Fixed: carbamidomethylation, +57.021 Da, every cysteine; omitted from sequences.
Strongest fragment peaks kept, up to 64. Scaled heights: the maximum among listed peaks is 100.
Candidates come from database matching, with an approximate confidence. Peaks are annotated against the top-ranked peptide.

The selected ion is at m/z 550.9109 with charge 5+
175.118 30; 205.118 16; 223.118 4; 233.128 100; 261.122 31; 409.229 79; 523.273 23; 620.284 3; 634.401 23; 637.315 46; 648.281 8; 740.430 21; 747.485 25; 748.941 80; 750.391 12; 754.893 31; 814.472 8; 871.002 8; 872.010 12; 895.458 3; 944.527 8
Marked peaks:
| m/z | ion |
|---|---|
| 175.118 | y1 |
| 205.118 | y3++ |
| 233.128 | a2 |
| 261.122 | b2 |
| 409.229 | y3 |
| 523.273 | y4 |
| 620.284 | y5-NH3 |
| 634.401 | int. PLRPGL |
| 637.315 | y5 |
| 740.430 | y13-NH3++ |
| 748.941 | y13++ |
| 750.391 | y6 |
| 872.010 | y15++ |
| 944.527 | b17++ |
Proposed peptides: {"PYPIHIDATFVPLRPGLIINNPHR": 0.90}
Modified residues: none; Chemical formula: C129H200N36O31; Monoisotopic mass: 2749.5180 Da; Precursor error: +0.0 ppm; Backbone bonds with an ion: 9 of 23; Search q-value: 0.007; Residues the ladder does not order: P1-Y2, P3-T9, F10-V11, P12-L17, P22-H23

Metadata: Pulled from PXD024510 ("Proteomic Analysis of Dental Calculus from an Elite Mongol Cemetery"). Sample details: organism: Homo sapiens; material: dental calculus (archaeological); extract: SP3 protein extraction, trypsin digest. The sample was digested using trypsin. Instrument of acquisition: Q Exactive.